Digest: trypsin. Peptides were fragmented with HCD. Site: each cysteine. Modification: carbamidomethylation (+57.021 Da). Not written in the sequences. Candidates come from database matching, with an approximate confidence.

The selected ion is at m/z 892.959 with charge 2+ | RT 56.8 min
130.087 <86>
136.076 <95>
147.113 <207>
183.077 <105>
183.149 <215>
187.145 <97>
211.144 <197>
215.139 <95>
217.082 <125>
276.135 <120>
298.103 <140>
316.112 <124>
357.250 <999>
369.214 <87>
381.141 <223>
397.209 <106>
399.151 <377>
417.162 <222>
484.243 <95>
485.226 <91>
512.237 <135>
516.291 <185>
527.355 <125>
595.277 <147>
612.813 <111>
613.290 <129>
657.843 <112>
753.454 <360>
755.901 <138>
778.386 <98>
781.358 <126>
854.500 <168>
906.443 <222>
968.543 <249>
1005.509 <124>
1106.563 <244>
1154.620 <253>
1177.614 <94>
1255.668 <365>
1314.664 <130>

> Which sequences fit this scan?
EADTLTWNTPEGIPIK (high)

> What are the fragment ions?
y1-NH3 = 130.087 | y1 = 147.113 | b2-H2O = 183.077 | internal IP-CO = 183.149 | internal TL-CO = 187.145 | internal IP = 211.144 | internal TL = 215.139 | internal DT = 217.082 | b3-H2O = 298.103 | b3 = 316.112 | y3 = 357.250 | internal PEGI = 397.209 | b4-H2O = 399.151 | b4 = 417.162 | b5-H2O = 512.237 | y5 = 527.355 | b6-H2O = 613.290 | y7 = 753.454 | y8 = 854.500 | y9 = 968.543 | y10 = 1154.620 | y11 = 1255.668

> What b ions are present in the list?
b3 and b4.

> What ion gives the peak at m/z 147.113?
The identity of the m/z 147.113 peak is y1: the last residue (K), charge 1+.